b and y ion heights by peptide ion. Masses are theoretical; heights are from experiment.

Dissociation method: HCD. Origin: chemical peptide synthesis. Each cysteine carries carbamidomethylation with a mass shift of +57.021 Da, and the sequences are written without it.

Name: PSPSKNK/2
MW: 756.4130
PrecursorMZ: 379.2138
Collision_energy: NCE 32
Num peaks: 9
147.1128 37 y1
185.0921 65 b2
261.1557 29 y2
287.1714 30 y5++
330.6874 7 y6++
389.2507 17 y3
476.2827 28 y4
573.3355 100 y5
660.3675 43 y6

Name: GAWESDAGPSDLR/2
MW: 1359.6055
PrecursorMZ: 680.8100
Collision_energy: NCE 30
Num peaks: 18
129.0659 2 b2
175.1190 5 y1
288.2030 39 y2
315.1452 24 b3
403.2299 3 y3
444.1878 10 b4
531.2198 4 b5
587.3148 23 y5
616.7808 4 y11++
644.3362 62 y6
646.2467 3 b6
715.3734 55 y7
717.2839 4 b7
774.3053 1 b8
830.4003 34 y8
917.4323 100 y9
1046.4749 50 y10
1232.5542 4 y11

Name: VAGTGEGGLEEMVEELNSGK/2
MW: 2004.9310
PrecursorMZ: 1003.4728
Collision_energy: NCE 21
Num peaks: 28
147.1128 11 y1
204.1343 15 y2
291.1663 16 y3
329.1819 15 b4
405.2092 25 y4
515.2460 22 b6
518.2933 20 y5
647.3359 26 y6
742.3730 15 b9
776.3785 54 y7
839.3854 25 y16++
871.4156 14 b10
875.4469 30 y8
889.9093 32 y17++
918.4200 100 y18++
953.9386 33 y19++
1000.4582 12 b11
1006.4874 23 y9
1131.4987 15 b12
1135.5299 30 y10
1264.5725 36 y11
1359.6096 10 b14
1377.6566 12 y12
1434.6781 18 y13
1491.6996 50 y14
1620.7422 13 y15
1677.7635 15 y16
1715.7793 10 b17

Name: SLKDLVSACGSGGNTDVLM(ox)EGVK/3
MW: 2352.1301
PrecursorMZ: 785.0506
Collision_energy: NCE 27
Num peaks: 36
147.1128 28 y1
201.1234 20 b2
303.2027 20 y3
432.2453 19 y4
444.2453 22 b4
487.7524 7 b9++
504.2575 10 y9++
516.2631 8 b10++
557.3293 29 b5
559.7792 7 b11++
579.2807 44 y5
618.3005 6 y12++
656.3978 100 b6
661.8165 11 y13++
690.3272 16 y14++
692.3647 80 y6
770.3425 33 y15++
781.8594 7 b16++
791.4332 35 y7
805.8611 10 y16++
814.4669 46 b8
831.3936 12 b17++
849.3771 18 y17++
906.4601 84 y8
974.4976 22 b9
1007.5078 55 y9
1031.5190 16 b10
1077.0143 12 y21++
1118.5510 19 b11
1121.5507 28 y10
1175.5725 8 b12
1178.5721 31 y11
1232.5940 13 b13
1235.5936 45 y12
1322.6256 10 y13
1379.6471 29 y14

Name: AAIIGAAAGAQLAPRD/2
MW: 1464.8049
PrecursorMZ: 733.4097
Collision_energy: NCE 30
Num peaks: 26
143.0815 5 b2
256.1656 84 b3
290.1459 2 y2
369.2496 11 b4
387.1987 87 y3
426.2711 11 b5
458.2358 39 y4
485.2592 1 y10++
497.3082 19 b6
568.3453 17 b7
571.3198 14 y5
605.8306 5 y13++
639.3824 8 b8
696.4039 6 b9
699.3784 16 y6
767.4410 6 b10
770.4155 16 y7
827.4370 78 y8
895.4996 5 b11
898.4741 60 y9
969.5112 50 y10
1008.5837 5 b12
1040.5483 25 y11
1079.6207 3 b13
1097.5698 100 y12
1210.6538 23 y13

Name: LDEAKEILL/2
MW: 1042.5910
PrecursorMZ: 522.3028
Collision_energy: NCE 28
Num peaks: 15
132.1019 48 y1
229.1183 37 b2
245.1860 25 y2
358.1609 7 b3
400.2134 5 b7++
429.1980 6 b4
456.7555 3 b8++
557.2930 6 b5
615.4076 7 y5
686.3356 33 b6
686.4447 10 y6
799.4196 100 b7
815.4873 28 y7
912.5037 44 b8
930.5142 25 y8

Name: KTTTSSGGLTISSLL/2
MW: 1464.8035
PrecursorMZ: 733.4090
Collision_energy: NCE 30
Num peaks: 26
132.1019 10 y1
230.1499 4 b2
245.1860 75 y2
331.1976 5 b3
332.2180 8 y3
417.2218 5 b9++
419.2500 14 y4
432.2453 6 b4
467.7456 52 b10++
519.2773 9 b5
524.2877 21 b11++
532.3341 5 y5
567.8037 16 b12++
606.3093 9 b6
611.3197 9 b13++
633.3818 4 y6
663.3308 5 b7
667.8618 3 b14++
720.3522 12 b8
833.4363 56 b9
934.4840 100 b10
1047.5681 51 b11
1134.6001 21 b12
1135.6205 9 y12
1221.6321 36 b13
1334.7162 5 b14

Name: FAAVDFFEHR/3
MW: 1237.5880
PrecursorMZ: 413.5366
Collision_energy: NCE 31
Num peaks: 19
156.5926 2 y2++
175.1190 23 y1
219.1128 33 b2
290.1499 8 b3
294.6481 8 y4++
312.1779 45 y2
368.1823 19 y5++
389.2183 1 b4
425.6957 22 y6++
441.2205 37 y3
475.2299 19 y7++
504.2453 4 b5
510.7485 12 y8++
546.2671 6 y9++
588.2889 59 y4
735.3573 46 y5
850.3842 100 y6
949.4526 13 y7
1020.4897 1 y8